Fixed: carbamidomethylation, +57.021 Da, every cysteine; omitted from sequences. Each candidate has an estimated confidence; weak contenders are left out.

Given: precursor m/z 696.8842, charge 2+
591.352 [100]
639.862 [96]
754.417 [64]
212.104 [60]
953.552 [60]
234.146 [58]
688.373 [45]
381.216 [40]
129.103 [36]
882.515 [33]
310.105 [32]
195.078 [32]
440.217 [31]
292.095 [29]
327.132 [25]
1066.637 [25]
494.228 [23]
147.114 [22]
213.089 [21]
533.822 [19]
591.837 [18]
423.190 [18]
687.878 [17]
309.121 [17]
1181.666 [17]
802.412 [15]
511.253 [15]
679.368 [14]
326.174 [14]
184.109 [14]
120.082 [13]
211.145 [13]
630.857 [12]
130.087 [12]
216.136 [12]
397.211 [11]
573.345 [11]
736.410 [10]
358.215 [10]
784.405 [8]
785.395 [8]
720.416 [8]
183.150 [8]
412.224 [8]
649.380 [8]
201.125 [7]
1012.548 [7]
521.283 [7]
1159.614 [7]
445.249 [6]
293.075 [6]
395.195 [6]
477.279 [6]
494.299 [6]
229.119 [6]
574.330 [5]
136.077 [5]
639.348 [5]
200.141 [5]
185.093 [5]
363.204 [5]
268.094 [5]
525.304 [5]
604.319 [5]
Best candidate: NPDLAKYPLFSK
Confidence: 99%
Mods: none | Elemental formula: C66H101N15O18 | Precursor mass error: +6.4 ppm | Share of listed intensity explained: 92% | Cleavages seen: 11 of 11 | Protein match: tRNA wybutosine-synthesizing protein 5 (TYW5, A2RUC4) | Observed mass: 1391.754 Da
What each peak is: 147.11 = y1, 234.15 = y2, 381.22 = y3, 494.30 = y4, 591.35 = y5, 754.42 = y6, 882.52 = y7, 953.55 = y8, 477.28 = y8^2, 1066.64 = y9, 533.82 = y9^2, 1181.67 = y10, 639.86 = y11^2, 212.10 = b2, 327.13 = b3, 440.22 = b4, 511.25 = b5, 639.35 = b6, 802.41 = b7, 1012.55 = b9, 1159.61 = b10, 129.10 = y1-H2O, 130.09 = y1-NH3, 216.14 = y2-H2O, 363.20 = y3-H2O, 573.35 = y5-H2O, 574.33 = y5-NH3, 736.41 = y6-H2O, 525.30 = y9-NH3^2, 630.86 = y11-H2O^2, 195.08 = b2-NH3, 309.12 = b3-H2O, 310.11 = b3-NH3, 423.19 = b4-NH3, 494.23 = b5-NH3, 784.41 = b7-H2O, 785.40 = b7-NH3, 184.11 = a2, 412.22 = a4, 687.88 = precursor-H2O^2, 688.37 = precursor-NH3^2, 183.15 = int(PL-CO), 185.09 = int(PD-CO), 200.14 = int(AK), 201.13 = int(DL-CO), 211.15 = int(PL), 213.09 = int(PD), 229.12 = int(DL), 326.17 = int(PDL), 358.22 = int(PLF), 397.21 = int(PDLA), 445.25 = int(PLFS), 521.28 = int(YPLF), 120.08 = immonium F, 136.08 = immonium Y

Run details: Organism(s): Homo sapiens. MS2 fragmentation method: HCD.